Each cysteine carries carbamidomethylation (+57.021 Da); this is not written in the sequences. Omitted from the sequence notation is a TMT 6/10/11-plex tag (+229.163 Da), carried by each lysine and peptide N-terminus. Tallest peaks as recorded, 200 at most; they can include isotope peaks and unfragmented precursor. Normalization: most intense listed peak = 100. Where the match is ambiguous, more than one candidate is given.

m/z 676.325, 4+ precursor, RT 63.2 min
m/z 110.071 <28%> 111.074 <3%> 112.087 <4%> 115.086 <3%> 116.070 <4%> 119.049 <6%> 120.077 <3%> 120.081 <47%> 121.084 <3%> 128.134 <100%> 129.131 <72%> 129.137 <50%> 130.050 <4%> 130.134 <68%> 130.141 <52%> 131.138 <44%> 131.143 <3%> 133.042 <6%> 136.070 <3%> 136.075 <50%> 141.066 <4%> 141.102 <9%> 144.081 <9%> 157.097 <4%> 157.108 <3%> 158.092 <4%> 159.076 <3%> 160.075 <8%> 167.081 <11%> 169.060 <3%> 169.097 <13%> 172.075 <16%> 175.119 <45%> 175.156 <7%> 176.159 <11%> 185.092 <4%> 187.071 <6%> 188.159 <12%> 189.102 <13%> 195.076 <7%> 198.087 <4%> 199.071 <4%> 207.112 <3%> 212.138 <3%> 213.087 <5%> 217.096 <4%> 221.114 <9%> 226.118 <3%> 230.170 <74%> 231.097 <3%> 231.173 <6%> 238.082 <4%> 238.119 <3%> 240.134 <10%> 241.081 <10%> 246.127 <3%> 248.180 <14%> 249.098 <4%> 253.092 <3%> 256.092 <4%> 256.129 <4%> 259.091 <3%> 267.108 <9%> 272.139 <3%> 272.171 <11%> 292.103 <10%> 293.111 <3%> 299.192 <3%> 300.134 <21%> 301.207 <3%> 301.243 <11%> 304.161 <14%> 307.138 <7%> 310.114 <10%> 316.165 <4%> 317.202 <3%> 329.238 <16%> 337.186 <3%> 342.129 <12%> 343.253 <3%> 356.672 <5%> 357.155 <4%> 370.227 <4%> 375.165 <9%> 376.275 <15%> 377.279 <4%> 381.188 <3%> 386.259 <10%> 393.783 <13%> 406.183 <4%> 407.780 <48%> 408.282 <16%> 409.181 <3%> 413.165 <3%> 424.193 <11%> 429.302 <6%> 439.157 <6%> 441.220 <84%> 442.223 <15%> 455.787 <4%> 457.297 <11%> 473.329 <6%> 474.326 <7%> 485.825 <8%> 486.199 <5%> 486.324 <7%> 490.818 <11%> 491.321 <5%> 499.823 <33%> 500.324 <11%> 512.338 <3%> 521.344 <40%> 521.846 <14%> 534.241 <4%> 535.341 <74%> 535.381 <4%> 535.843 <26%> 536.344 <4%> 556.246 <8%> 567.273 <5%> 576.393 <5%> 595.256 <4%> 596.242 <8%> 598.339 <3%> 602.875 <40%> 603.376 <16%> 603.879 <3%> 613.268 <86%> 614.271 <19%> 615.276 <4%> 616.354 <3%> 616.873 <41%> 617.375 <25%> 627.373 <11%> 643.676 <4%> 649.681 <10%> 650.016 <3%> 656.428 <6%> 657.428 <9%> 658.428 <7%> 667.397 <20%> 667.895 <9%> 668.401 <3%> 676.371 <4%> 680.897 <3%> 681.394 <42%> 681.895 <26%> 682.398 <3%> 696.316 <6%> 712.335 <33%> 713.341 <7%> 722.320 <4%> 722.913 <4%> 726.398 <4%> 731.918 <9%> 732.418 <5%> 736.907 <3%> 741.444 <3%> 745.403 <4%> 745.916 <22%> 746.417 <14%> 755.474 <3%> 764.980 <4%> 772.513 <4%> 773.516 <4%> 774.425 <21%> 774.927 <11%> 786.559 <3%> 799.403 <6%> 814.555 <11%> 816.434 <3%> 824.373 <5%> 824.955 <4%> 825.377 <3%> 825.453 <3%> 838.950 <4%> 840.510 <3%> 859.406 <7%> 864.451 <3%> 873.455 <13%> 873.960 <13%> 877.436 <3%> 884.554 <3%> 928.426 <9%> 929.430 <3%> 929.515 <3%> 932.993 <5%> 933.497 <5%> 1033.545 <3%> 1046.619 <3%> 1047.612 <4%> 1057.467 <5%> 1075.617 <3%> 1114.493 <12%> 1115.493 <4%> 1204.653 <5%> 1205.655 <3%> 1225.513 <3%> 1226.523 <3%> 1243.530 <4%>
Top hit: VGAKPSAYEEGES(ph)FVGDHER
Estimated confidence: 0.99
Modifications: phosphorylation on S13; Formula: C109[13C]8H179N28[15N]2O41P; Order not fixed by the main ion series: P5-S6
Ion assignments:
  175.119 y1
  304.161 y2
  441.220 y3
  221.114 y3(2+)
  556.246 y4
  613.268 y5
  307.138 y5(2+)
  712.335 y6
  356.672 y6(2+)
  238.119 y6(3+)
  859.406 y7
  329.238 b1
  386.259 b2
  457.297 b3
  814.555 b4
  407.780 b4(2+)
  499.823 b6(2+)
  535.341 b7(2+)
  616.873 b8(2+)
  681.394 b9(2+)
  745.916 b10(2+)
  774.425 b11(2+)
  838.950 b12(2+)
  157.108 y1-18
  158.092 y1-17
  424.193 y3-17
  595.256 y5-18
  596.242 y5-17
  928.426 y8-98
  1057.467 y9-98
  1114.493 y10-98
  1243.530 y11-98
  490.818 b6-18(2+)
  736.907 b10-18(2+)
  873.455 b13-98(2+)
  301.243 a1
  429.302 a3
  786.559 a4
  141.066 internal SA-18
  157.097 internal VG
  159.076 internal SA
  167.081 internal PS-18
  169.060 internal EG-18
  185.092 internal PS
  187.071 internal EG
  231.097 internal EE-28
  241.081 internal EE-18
  249.098 internal HE-18
  253.092 internal DH
  256.129 internal PSA
  259.091 internal EE
  267.108 internal HE
  293.111 internal YE
  310.114 internal GDH
  409.181 internal VGDH
  439.157 internal GDHE
  486.324 internal GAK
  110.071 Imm-H
  112.087 Imm-R-17
  120.081 Imm-F
  136.075 Imm-Y
  230.170 cleaved tag
  128.134 reporter
  129.131 reporter
  129.137 reporter
  130.134 reporter
  130.141 reporter
  131.138 reporter
  131.143 reporter
  111.074 Imm-H isotope
  121.084 Imm-F isotope
  231.173 cleaved tag isotope
  408.282 b4(2+) isotope
  442.223 y3 isotope
  491.321 b6-18(2+) isotope
  500.324 b6(2+) isotope
  535.843 b7(2+) isotope
  536.344 b7(2+) 2nd isotope
  614.271 y5 isotope
  615.276 y5 2nd isotope
  617.375 b8(2+) isotope
  681.895 b9(2+) isotope
  682.398 b9(2+) 2nd isotope
  713.341 y6 isotope
  746.417 b10(2+) isotope
  774.927 b11(2+) isotope
  873.960 b13-98(2+) isotope
  929.430 y8-98 isotope
  1115.493 y10-98 isotope

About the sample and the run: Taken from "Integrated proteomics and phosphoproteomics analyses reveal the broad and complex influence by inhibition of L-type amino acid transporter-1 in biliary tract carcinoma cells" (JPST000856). Biological source: Homo sapiens. Sample conditions: strain: KKU-213; material: biliary tract cancer cells; extract: IMAC phosphopeptide enrichment. The peptides come from proteins digested with trypsin. What were the spectra measured on? Q Exactive.